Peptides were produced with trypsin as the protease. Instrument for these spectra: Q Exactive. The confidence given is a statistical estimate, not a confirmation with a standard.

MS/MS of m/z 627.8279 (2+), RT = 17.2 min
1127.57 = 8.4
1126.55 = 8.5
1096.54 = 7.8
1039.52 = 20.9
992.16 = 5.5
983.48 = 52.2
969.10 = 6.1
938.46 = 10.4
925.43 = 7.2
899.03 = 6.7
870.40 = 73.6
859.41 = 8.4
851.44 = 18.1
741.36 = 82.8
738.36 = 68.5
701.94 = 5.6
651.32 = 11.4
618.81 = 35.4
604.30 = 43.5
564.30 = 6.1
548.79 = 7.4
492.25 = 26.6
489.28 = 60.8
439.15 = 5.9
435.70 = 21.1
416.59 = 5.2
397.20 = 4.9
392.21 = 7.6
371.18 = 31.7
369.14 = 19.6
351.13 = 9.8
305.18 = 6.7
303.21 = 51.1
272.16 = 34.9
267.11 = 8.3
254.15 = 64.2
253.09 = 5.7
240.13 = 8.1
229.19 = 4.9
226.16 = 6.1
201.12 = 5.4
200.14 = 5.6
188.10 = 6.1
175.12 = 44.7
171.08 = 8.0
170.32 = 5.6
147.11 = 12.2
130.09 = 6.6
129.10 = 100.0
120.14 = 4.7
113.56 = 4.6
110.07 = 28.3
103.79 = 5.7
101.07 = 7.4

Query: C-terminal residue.
Arginine, written R.

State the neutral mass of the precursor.
Applying (m/z − 1.00728) × 2 yields 1253.641 Da.

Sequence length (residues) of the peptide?
Its length is 11 residues.

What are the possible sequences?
{"GTILEHDGEKR": 0.99}

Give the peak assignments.
110.07 is imm(H), 175.12 is y1, 253.09 is internal HD, 254.15 is b3-18, 267.11 is internal EH, 272.16 is b3, 303.21 is y2, 371.18 is y6(2+), 435.70 is y7(2+), 489.28 is y4, 492.25 is y8(2+), 548.79 is y9(2+), 604.30 is y5, 741.36 is y6, 870.40 is y7, 983.48 is y8
Probably co-isolated: QSTSISSTASSAK [z=2] - 147.11 is y1, 392.21 is y4, 564.30 is y6, 651.32 is y7, 738.36 is y8, 851.44 is y9, 1039.52 is y11, 1126.55 is y12